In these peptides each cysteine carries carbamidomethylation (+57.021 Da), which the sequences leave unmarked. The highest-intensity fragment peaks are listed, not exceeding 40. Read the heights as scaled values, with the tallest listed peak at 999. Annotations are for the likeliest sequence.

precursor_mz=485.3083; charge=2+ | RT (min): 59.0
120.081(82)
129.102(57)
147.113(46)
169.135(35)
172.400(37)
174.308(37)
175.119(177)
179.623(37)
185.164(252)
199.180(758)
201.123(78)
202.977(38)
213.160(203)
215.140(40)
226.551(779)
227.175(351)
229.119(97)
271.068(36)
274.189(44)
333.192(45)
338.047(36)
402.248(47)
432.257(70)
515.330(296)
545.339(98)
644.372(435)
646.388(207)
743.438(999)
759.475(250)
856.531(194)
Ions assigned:
175.119 → y1
274.189 → y2
402.248 → y3
515.330 → y4
644.372 → y5
743.438 → y6
856.531 → y7
227.175 → b2
199.180 → a2
185.164 → LV-28 internal
201.123 → VE-28 internal
213.160 → LV internal
229.119 → VE internal
Putative IDs:
1. LLVELQVR - 0.99
Precursor mass error: +0.2 ppm | Matched intensity: 67% | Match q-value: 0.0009 | Neutral mass: 968.602 Da | Residues whose order the peaks leave open: none

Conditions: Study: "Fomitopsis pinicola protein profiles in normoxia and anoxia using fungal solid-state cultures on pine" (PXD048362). The analysed material came from Fomitopsis pinicola. The proteins underwent trypsin digestion. Instrument used: Orbitrap Exploris 480.